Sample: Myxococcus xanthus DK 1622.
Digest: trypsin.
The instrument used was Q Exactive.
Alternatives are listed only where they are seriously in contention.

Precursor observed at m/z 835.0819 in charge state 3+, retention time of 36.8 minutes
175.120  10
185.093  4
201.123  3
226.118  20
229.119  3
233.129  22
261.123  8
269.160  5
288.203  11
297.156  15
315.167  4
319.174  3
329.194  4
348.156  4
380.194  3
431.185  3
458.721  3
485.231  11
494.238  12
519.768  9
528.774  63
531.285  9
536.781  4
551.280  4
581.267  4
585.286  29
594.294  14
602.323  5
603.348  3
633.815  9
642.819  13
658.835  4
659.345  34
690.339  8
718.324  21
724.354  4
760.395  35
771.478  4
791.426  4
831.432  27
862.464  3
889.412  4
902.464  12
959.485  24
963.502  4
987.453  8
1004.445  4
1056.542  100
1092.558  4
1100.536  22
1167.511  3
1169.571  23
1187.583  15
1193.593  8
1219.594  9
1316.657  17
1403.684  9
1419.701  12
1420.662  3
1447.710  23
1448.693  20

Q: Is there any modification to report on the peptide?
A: No, none.

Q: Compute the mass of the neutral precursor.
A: Computed: 2502.224 Da. Method: (m/z − 1.00728) × 3.

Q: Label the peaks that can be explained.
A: y1 +R (175.120), y2 +I (288.203), y5 +GGE (531.285), y6 +A (602.323), y7 +G (659.345), y8 +T (760.395), y9 +A (831.432), y10 +A (902.464), y11 +G (959.485), y12 +P (1056.542), y12(2+) (528.774), y13 +Y (1219.594), y14 +P (1316.657), y14(2+) (658.835), y15 +S (1403.684), b2 +VE (229.119), b5 +THN (581.267), b6 +H (718.324), b8(2+) +PT (458.721), b9 +A (987.453), b9(2+) (494.238), b10 +I (1100.536), b11 +S (1187.583), b11(2+) (594.294), b12(2+) +P (642.819), b13 +Y (1447.710), b13(2+) (724.354), y12-H2O(2+) (519.768), y24-H2O(2+) (1193.593), b9-H2O(2+) (485.231), b11-H2O (1169.571), b11-H2O(2+) (585.286), b12-H2O(2+) (633.815), a2 (201.123), a13 (1419.701), int. SP (185.093), int. PGA (226.118), int. PY-CO (233.129), int. PY (261.123), int. PGAA (297.156), int. SPY (348.156)

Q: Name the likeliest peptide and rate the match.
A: VETHNHPTAISPYPGAATGAGGEIR 99%
Probably co-isolated: AAGFETETASTGASGLAK, 2+, precursor 834.90. Ions: y7 (603.348), y9 (791.426), y10 (862.464), y12 (1092.558)